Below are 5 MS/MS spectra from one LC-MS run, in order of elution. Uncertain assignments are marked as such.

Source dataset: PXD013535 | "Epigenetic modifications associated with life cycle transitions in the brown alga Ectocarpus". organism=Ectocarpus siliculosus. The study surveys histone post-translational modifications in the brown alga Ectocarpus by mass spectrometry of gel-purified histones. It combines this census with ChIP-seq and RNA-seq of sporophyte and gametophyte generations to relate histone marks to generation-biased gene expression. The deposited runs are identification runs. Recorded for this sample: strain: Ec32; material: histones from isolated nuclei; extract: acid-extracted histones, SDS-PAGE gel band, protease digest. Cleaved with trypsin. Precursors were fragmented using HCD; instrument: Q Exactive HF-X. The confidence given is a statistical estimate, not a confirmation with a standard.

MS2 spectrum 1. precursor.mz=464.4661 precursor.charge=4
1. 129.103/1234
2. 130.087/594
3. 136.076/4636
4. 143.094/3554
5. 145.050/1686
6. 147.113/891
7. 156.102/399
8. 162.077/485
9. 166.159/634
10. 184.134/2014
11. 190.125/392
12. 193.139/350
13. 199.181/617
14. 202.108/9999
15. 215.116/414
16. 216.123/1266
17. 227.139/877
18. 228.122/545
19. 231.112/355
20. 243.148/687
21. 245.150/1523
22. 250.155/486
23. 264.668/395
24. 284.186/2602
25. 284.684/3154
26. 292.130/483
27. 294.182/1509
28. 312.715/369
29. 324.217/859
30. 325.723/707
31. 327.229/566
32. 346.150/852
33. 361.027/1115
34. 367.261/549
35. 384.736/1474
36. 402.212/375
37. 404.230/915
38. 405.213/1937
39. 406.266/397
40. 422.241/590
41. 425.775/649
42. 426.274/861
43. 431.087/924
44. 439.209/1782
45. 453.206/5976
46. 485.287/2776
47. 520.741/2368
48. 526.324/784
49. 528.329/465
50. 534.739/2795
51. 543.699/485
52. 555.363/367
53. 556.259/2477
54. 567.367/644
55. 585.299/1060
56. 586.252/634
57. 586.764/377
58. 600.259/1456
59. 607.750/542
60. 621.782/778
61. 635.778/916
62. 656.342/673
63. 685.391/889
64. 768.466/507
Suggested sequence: LINTGAAPEYMAYQFK and a calcium ion in place of two protons (+37.947 Da), position not fixed by the fragments
Reliability: toss-up
Peak assignments:
1. 129.103/1234 "y1-H2O"
2. 130.087/594 "y1-NH3"
3. 136.076/4636 "imm(Y)"
4. 143.094/3554 "unassigned"
5. 145.050/1686 "unassigned"
6. 147.113/891 "y1"
7. 156.102/399 "unassigned"
8. 162.077/485 "unassigned"
9. 166.159/634 "unassigned"
10. 184.134/2014 "unassigned"
11. 190.125/392 "unassigned"
12. 193.139/350 "unassigned"
13. 199.181/617 "a2"
14. 202.108/9999 "unassigned"
15. 215.116/414 "unassigned"
16. 216.123/1266 "unassigned"
17. 227.139/877 "unassigned"
18. 228.122/545 "unassigned"
19. 231.112/355 "unassigned"
20. 243.148/687 "unassigned"
21. 245.150/1523 "unassigned"
22. 250.155/486 "unassigned"
23. 264.668/395 "unassigned"
24. 284.186/2602 "unassigned"
25. 284.684/3154 "unassigned"
26. 292.130/483 "unassigned"
27. 294.182/1509 "y2"
28. 312.715/369 "unassigned"
29. 324.217/859 "unassigned"
30. 325.723/707 "unassigned"
31. 327.229/566 "unassigned"
32. 346.150/852 "unassigned"
33. 361.027/1115 "unassigned"
34. 367.261/549 "unassigned"
35. 384.736/1474 "unassigned"
36. 402.212/375 "unassigned"
37. 404.230/915 "y3-H2O"
38. 405.213/1937 "y3-NH3"
39. 406.266/397 "unassigned"
40. 422.241/590 "y3"
41. 425.775/649 "unassigned"
42. 426.274/861 "unassigned"
43. 431.087/924 "unassigned"
44. 439.209/1782 "unassigned"
45. 453.206/5976 "unassigned"
46. 485.287/2776 "unassigned"
47. 520.741/2368 "unassigned"
48. 526.324/784 "unassigned"
49. 528.329/465 "unassigned"
50. 534.739/2795 "unassigned"
51. 543.699/485 "unassigned"
52. 555.363/367 "unassigned"
53. 556.259/2477 "unassigned"
54. 567.367/644 "unassigned"
55. 585.299/1060 "y4"
56. 586.252/634 "unassigned"
57. 586.764/377 "unassigned"
58. 600.259/1456 "unassigned"
59. 607.750/542 "y9^2"
60. 621.782/778 "unassigned"
61. 635.778/916 "unassigned"
62. 656.342/673 "y5"
63. 685.391/889 "unassigned"
64. 768.466/507 "unassigned"

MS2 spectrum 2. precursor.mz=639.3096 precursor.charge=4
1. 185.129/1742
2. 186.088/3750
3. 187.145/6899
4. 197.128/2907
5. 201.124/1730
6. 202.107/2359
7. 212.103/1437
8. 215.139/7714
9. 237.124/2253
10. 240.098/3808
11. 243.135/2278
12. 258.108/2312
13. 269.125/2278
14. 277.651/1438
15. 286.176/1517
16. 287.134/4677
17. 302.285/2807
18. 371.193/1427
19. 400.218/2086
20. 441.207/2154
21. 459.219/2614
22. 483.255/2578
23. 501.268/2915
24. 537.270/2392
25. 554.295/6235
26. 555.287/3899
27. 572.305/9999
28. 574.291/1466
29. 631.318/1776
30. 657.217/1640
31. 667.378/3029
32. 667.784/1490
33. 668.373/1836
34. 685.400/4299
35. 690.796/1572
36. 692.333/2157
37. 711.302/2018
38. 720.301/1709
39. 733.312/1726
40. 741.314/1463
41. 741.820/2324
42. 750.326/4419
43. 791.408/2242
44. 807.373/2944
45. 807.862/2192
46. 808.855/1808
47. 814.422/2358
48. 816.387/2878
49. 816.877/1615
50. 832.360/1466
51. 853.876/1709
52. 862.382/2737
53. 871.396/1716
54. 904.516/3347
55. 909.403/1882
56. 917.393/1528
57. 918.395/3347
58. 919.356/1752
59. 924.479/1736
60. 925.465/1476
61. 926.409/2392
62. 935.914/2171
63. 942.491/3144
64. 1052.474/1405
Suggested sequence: LTGQTAIEQLTSGHLSPFGDGQGAF, carrying a sodium ion in place of a proton (+21.982 Da) at an undetermined site
Reliability: toss-up
Peak assignments:
1. 185.129/1742 "internal AI"
2. 186.088/3750 "internal GQ"
3. 187.145/6899 "a2"
4. 197.128/2907 "b2-H2O"
5. 201.124/1730 "internal LS"
6. 202.107/2359 "unassigned"
7. 212.103/1437 "unassigned"
8. 215.139/7714 "b2"
9. 237.124/2253 "y2"
10. 240.098/3808 "internal EQ-H2O"
11. 243.135/2278 "internal IE"
12. 258.108/2312 "internal EQ"
13. 269.125/2278 "internal TGQ-H2O"
14. 277.651/1438 "unassigned"
15. 286.176/1517 "internal TAI"
16. 287.134/4677 "internal TGQ"
17. 302.285/2807 "unassigned"
18. 371.193/1427 "internal IEQ"
19. 400.218/2086 "b4"
20. 441.207/2154 "unassigned"
21. 459.219/2614 "unassigned"
22. 483.255/2578 "b5-H2O"
23. 501.268/2915 "b5"
24. 537.270/2392 "unassigned"
25. 554.295/6235 "b6-H2O"
26. 555.287/3899 "b6-NH3"
27. 572.305/9999 "b6"
28. 574.291/1466 "unassigned"
29. 631.318/1776 "unassigned"
30. 657.217/1640 "unassigned"
31. 667.378/3029 "b7-H2O"
32. 667.784/1490 "unassigned"
33. 668.373/1836 "b7-NH3"
34. 685.400/4299 "b7"
35. 690.796/1572 "y14-H2O^2"
36. 692.333/2157 "unassigned"
37. 711.302/2018 "unassigned"
38. 720.301/1709 "unassigned"
39. 733.312/1726 "unassigned"
40. 741.314/1463 "y15-H2O^2"
41. 741.820/2324 "y15-NH3^2"
42. 750.326/4419 "y15^2"
43. 791.408/2242 "unassigned"
44. 807.373/2944 "unassigned"
45. 807.862/2192 "unassigned"
46. 808.855/1808 "unassigned"
47. 814.422/2358 "b8"
48. 816.387/2878 "unassigned"
49. 816.877/1615 "unassigned"
50. 832.360/1466 "unassigned"
51. 853.876/1709 "unassigned"
52. 862.382/2737 "y17-NH3^2"
53. 871.396/1716 "unassigned"
54. 904.516/3347 "unassigned"
55. 909.403/1882 "unassigned"
56. 917.393/1528 "y9"
57. 918.395/3347 "unassigned"
58. 919.356/1752 "unassigned"
59. 924.479/1736 "b9-H2O"
60. 925.465/1476 "b9-NH3"
61. 926.409/2392 "y18-H2O^2"
62. 935.914/2171 "unassigned"
63. 942.491/3144 "b9"
64. 1052.474/1405 "unassigned"

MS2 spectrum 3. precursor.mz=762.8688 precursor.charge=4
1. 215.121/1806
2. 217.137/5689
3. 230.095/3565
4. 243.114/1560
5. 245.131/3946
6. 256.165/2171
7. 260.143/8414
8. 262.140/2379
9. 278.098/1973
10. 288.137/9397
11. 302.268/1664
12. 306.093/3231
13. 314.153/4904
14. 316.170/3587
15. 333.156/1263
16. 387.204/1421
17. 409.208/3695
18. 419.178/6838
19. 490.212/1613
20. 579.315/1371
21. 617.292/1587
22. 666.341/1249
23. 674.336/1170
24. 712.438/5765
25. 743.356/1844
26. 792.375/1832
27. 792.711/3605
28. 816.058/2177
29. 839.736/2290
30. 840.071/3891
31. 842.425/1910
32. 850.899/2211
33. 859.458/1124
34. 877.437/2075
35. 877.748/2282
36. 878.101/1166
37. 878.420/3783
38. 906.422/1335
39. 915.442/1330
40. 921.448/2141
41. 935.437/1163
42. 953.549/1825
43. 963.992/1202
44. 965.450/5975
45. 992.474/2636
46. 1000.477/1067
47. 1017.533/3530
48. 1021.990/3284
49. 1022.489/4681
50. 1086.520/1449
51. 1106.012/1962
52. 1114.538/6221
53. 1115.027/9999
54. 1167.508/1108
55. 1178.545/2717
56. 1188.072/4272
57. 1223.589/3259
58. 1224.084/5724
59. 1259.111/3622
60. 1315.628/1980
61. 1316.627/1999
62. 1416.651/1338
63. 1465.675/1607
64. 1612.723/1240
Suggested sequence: IC[+71.0371]MLAAFGQITQHFTHWNDPSGIFDK
Reliability: likely
Peak assignments:
1. 215.121/1806 "unassigned"
2. 217.137/5689 "internal ML-CO"
3. 230.095/3565 "unassigned"
4. 243.114/1560 "unassigned"
5. 245.131/3946 "internal ML"
6. 256.165/2171 "internal LAA"
7. 260.143/8414 "a2"
8. 262.140/2379 "y2"
9. 278.098/1973 "internal C[+71.0371]M-CO"
10. 288.137/9397 "b2"
11. 302.268/1664 "unassigned"
12. 306.093/3231 "internal C[+71.0371]M"
13. 314.153/4904 "unassigned"
14. 316.170/3587 "internal MLA"
15. 333.156/1263 "internal FGQ"
16. 387.204/1421 "internal MLAA"
17. 409.208/3695 "y3"
18. 419.178/6838 "b3"
19. 490.212/1613 "internal C[+71.0371]MLA"
20. 579.315/1371 "y5"
21. 617.292/1587 "internal PSGIFD"
22. 666.341/1249 "y6"
23. 674.336/1170 "b6"
24. 712.438/5765 "unassigned"
25. 743.356/1844 "b13^2"
26. 792.375/1832 "y20^3"
27. 792.711/3605 "y20^3+i"
28. 816.058/2177 "y21^3"
29. 839.736/2290 "y22^3"
30. 840.071/3891 "y22^3+i"
31. 842.425/1910 "unassigned"
32. 850.899/2211 "y14^2"
33. 859.458/1124 "unassigned"
34. 877.437/2075 "y23^3"
35. 877.748/2282 "unassigned"
36. 878.101/1166 "unassigned"
37. 878.420/3783 "b8"
38. 906.422/1335 "y15-NH3^2"
39. 915.442/1330 "unassigned"
40. 921.448/2141 "unassigned"
41. 935.437/1163 "unassigned"
42. 953.549/1825 "unassigned"
43. 963.992/1202 "unassigned"
44. 965.450/5975 "y16^2"
45. 992.474/2636 "y9"
46. 1000.477/1067 "unassigned"
47. 1017.533/3530 "unassigned"
48. 1021.990/3284 "y17^2"
49. 1022.489/4681 "y17^2+i"
50. 1086.520/1449 "unassigned"
51. 1106.012/1962 "y19-NH3^2"
52. 1114.538/6221 "y19^2"
53. 1115.027/9999 "unassigned"
54. 1167.508/1108 "unassigned"
55. 1178.545/2717 "y10"
56. 1188.072/4272 "y20^2"
57. 1223.589/3259 "y21^2"
58. 1224.084/5724 "y21^2+i"
59. 1259.111/3622 "y22^2"
60. 1315.628/1980 "y11"
61. 1316.627/1999 "y11+i"
62. 1416.651/1338 "y12"
63. 1465.675/1607 "unassigned"
64. 1612.723/1240 "unassigned"

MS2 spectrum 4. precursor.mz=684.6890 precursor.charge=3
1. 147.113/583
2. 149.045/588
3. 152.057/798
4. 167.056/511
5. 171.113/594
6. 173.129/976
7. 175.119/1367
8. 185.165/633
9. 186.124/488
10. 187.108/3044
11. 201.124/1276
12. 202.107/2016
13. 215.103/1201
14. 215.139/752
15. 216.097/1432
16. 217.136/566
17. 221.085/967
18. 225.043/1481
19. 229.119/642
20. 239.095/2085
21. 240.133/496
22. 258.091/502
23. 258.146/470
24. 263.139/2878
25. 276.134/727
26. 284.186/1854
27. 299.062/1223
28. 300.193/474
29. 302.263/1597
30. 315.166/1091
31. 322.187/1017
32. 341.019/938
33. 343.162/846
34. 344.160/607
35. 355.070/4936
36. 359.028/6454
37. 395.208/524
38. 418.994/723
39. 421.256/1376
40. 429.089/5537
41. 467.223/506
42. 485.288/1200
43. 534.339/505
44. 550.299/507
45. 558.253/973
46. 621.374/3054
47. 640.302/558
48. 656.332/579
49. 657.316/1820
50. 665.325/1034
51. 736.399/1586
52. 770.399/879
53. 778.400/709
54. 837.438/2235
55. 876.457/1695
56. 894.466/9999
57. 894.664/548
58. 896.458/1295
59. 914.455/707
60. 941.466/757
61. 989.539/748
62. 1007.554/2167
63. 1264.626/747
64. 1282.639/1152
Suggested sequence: N[+0.9840]VQSQVIGSMIGTDSIVFR
Reliability: very likely
Chemical formula: C88H146N24O30S | Matched intensity: 50% | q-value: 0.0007
Peak assignments:
1. 147.113/583 "unassigned"
2. 149.045/588 "unassigned"
3. 152.057/798 "unassigned"
4. 167.056/511 "unassigned"
5. 171.113/594 "internal IG"
6. 173.129/976 "internal SI-CO"
7. 175.119/1367 "y1"
8. 185.165/633 "unassigned"
9. 186.124/488 "unassigned"
10. 187.108/3044 "a2"
11. 201.124/1276 "internal SI"
12. 202.107/2016 "unassigned"
13. 215.103/1201 "b2"
14. 215.139/752 "unassigned"
15. 216.097/1432 "internal QS"
16. 217.136/566 "unassigned"
17. 221.085/967 "unassigned"
18. 225.043/1481 "unassigned"
19. 229.119/642 "unassigned"
20. 239.095/2085 "unassigned"
21. 240.133/496 "internal IGS-H2O"
22. 258.091/502 "unassigned"
23. 258.146/470 "internal IGS"
24. 263.139/2878 "unassigned"
25. 276.134/727 "unassigned"
26. 284.186/1854 "unassigned"
27. 299.062/1223 "unassigned"
28. 300.193/474 "internal SIV"
29. 302.263/1597 "unassigned"
30. 315.166/1091 "a3"
31. 322.187/1017 "y2"
32. 341.019/938 "unassigned"
33. 343.162/846 "b3"
34. 344.160/607 "unassigned"
35. 355.070/4936 "unassigned"
36. 359.028/6454 "unassigned"
37. 395.208/524 "unassigned"
38. 418.994/723 "unassigned"
39. 421.256/1376 "y3"
40. 429.089/5537 "unassigned"
41. 467.223/506 "unassigned"
42. 485.288/1200 "unassigned"
43. 534.339/505 "y4"
44. 550.299/507 "unassigned"
45. 558.253/973 "b5"
46. 621.374/3054 "y5"
47. 640.302/558 "b6-NH3"
48. 656.332/579 "unassigned"
49. 657.316/1820 "b6"
50. 665.325/1034 "unassigned"
51. 736.399/1586 "y6"
52. 770.399/879 "b7"
53. 778.400/709 "unassigned"
54. 837.438/2235 "y7"
55. 876.457/1695 "y8-H2O"
56. 894.466/9999 "y8"
57. 894.664/548 "unassigned"
58. 896.458/1295 "b9-H2O"
59. 914.455/707 "b9"
60. 941.466/757 "unassigned"
61. 989.539/748 "y9-H2O"
62. 1007.554/2167 "y9"
63. 1264.626/747 "y12-H2O"
64. 1282.639/1152 "y12"

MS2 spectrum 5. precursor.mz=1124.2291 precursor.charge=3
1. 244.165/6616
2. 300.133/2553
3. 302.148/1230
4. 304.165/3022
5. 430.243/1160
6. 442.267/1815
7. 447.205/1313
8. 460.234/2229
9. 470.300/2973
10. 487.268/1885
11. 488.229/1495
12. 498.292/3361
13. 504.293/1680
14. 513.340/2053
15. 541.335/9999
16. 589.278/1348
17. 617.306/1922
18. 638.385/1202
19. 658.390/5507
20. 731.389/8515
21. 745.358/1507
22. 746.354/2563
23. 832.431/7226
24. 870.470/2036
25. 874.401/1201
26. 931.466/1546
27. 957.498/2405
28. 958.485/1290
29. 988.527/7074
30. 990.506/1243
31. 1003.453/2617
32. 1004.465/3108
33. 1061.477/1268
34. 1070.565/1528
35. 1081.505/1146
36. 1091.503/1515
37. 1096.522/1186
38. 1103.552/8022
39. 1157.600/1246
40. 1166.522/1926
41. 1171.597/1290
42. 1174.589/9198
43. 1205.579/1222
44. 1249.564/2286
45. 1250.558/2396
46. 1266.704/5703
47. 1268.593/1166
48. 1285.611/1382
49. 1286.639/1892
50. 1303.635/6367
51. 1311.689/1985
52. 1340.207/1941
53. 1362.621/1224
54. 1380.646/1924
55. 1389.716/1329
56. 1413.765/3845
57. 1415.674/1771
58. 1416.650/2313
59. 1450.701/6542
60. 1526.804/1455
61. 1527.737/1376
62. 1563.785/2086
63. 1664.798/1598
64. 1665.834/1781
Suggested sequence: AKELVPW[+15.9949]FGIEQEYTLFEADGVTPFGWPK
Reliability: toss-up
Peak assignments:
1. 244.165/6616 "y2"
2. 300.133/2553 "internal PW[+15.9949]"
3. 302.148/1230 "internal PFG"
4. 304.165/3022 "unassigned"
5. 430.243/1160 "y3"
6. 442.267/1815 "b4"
7. 447.205/1313 "internal PW[+15.9949]F"
8. 460.234/2229 "unassigned"
9. 470.300/2973 "internal KELV"
10. 487.268/1885 "y4"
11. 488.229/1495 "internal PFGW"
12. 498.292/3361 "unassigned"
13. 504.293/1680 "unassigned"
14. 513.340/2053 "a5"
15. 541.335/9999 "b5"
16. 589.278/1348 "unassigned"
17. 617.306/1922 "y5-NH3"
18. 638.385/1202 "b6"
19. 658.390/5507 "unassigned"
20. 731.389/8515 "y6"
21. 745.358/1507 "unassigned"
22. 746.354/2563 "internal PW[+15.9949]FGIE"
23. 832.431/7226 "y7"
24. 870.470/2036 "unassigned"
25. 874.401/1201 "unassigned"
26. 931.466/1546 "unassigned"
27. 957.498/2405 "unassigned"
28. 958.485/1290 "unassigned"
29. 988.527/7074 "y9"
30. 990.506/1243 "unassigned"
31. 1003.453/2617 "unassigned"
32. 1004.465/3108 "unassigned"
33. 1061.477/1268 "unassigned"
34. 1070.565/1528 "unassigned"
35. 1081.505/1146 "unassigned"
36. 1091.503/1515 "unassigned"
37. 1096.522/1186 "unassigned"
38. 1103.552/8022 "y10"
39. 1157.600/1246 "unassigned"
40. 1166.522/1926 "unassigned"
41. 1171.597/1290 "unassigned"
42. 1174.589/9198 "y11"
43. 1205.579/1222 "unassigned"
44. 1249.564/2286 "unassigned"
45. 1250.558/2396 "unassigned"
46. 1266.704/5703 "unassigned"
47. 1268.593/1166 "unassigned"
48. 1285.611/1382 "y12-H2O"
49. 1286.639/1892 "unassigned"
50. 1303.635/6367 "y12"
51. 1311.689/1985 "unassigned"
52. 1340.207/1941 "unassigned"
53. 1362.621/1224 "unassigned"
54. 1380.646/1924 "unassigned"
55. 1389.716/1329 "unassigned"
56. 1413.765/3845 "unassigned"
57. 1415.674/1771 "y24^2"
58. 1416.650/2313 "unassigned"
59. 1450.701/6542 "y13"
60. 1526.804/1455 "unassigned"
61. 1527.737/1376 "unassigned"
62. 1563.785/2086 "y14"
63. 1664.798/1598 "unassigned"
64. 1665.834/1781 "unassigned"